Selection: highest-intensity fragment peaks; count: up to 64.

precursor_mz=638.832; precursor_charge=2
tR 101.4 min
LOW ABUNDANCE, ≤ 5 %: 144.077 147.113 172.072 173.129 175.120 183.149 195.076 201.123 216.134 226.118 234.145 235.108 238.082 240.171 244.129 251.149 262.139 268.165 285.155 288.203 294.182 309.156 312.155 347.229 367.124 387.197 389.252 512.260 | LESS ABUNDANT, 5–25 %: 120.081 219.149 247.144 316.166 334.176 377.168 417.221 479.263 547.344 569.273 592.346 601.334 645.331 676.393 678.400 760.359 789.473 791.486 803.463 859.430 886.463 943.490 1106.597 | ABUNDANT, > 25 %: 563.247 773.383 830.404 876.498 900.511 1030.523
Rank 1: VFSLGPIWDDK
Estimated confidence: 0.99
Next best: none
PTMs: none | Formula: C61H89N13O17 | Theoretical neutral mass: 1275.6499 Da | Share of listed intensity explained: 51% | Bond coverage: 9 of 10 | Neutral mass: 1275.649 Da | Residues the ladder does not order: V1-F2
Matched peaks: 147.11 (y1), 262.14 (y2), 377.17 (y3), 563.25 (y4), 773.38 (y6), 387.20 (y6++), 830.40 (y7), 943.49 (y8), 1030.52 (y9), 247.14 (b2), 334.18 (b3), 601.33 (b6), 244.13 (y2-H2O), 316.17 (b3-H2O), 219.15 (a2), 173.13 (SL-CO internal), 201.12 (SL internal), 235.11 (FS internal), 268.17 (LGP internal), 120.08 (Imm-F)

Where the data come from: The material is from Homo sapiens. Recorded for this sample: clinical group: ovarian cancer metastasis; extract: ECM enrichment, urea solubilization, trypsin digest. Protease: trypsin. Mass spectrometer: Q Exactive.